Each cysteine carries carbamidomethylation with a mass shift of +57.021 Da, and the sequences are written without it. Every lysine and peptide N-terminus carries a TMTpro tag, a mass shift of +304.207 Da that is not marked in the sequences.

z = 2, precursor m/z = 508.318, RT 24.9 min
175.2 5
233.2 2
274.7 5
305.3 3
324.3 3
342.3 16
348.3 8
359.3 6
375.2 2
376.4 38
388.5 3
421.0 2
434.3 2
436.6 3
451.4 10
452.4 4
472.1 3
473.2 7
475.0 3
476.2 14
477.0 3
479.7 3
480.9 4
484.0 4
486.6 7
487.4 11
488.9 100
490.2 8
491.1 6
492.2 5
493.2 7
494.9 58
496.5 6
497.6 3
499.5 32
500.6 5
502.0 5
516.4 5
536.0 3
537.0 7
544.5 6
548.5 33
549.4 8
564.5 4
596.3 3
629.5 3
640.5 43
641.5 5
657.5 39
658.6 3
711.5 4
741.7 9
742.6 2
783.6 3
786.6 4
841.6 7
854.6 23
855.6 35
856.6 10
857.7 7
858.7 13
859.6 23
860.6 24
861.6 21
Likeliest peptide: APALPSR (prob. 85%); else APAIPSR (prob. 5%)
Modifications: only the fixed ones
Monoisotopic mass: 1014.6147 Da
Bonds covered: 4 of 6
Residues the ladder does not order: P2-A3, P5-S6
Labelled peaks for the leading candidate:
175.2 5 y1
233.2 2 none
274.7 5 none
305.3 3 none
324.3 3 none
342.3 16 y3-NH3
348.3 8 a1
359.3 6 y3
375.2 2 none
376.4 38 b1
388.5 3 none
421.0 2 none
434.3 2 none
436.6 3 none
451.4 10 none
452.4 4 none
472.1 3 none
473.2 7 none
475.0 3 none
476.2 14 none
477.0 3 none
479.7 3 none
480.9 4 none
484.0 4 none
486.6 7 none
487.4 11 none
488.9 100 none
490.2 8 none
491.1 6 none
492.2 5 none
493.2 7 none
494.9 58 none
496.5 6 none
497.6 3 none
499.5 32 precursor-H2O 2+
500.6 5 none
502.0 5 none
516.4 5 a3
536.0 3 none
537.0 7 none
544.5 6 b3
548.5 33 none
549.4 8 none
564.5 4 none
596.3 3 none
629.5 3 none
640.5 43 y6
641.5 5 y6 13C
657.5 39 b4
658.6 3 b4 13C
711.5 4 none
741.7 9 none
742.6 2 none
783.6 3 none
786.6 4 none
841.6 7 b6
854.6 23 none
855.6 35 none
856.6 10 none
857.7 7 none
858.7 13 none
859.6 23 none
860.6 24 none
861.6 21 none

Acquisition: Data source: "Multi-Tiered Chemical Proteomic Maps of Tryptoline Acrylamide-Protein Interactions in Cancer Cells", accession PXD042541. The analysed material came from Homo sapiens. Sample conditions: strain: Ramos; material: cells. The peptides come from proteins digested with trypsin. Fragmented using CID. MS2 resolution: low (0.5 m/z tolerance).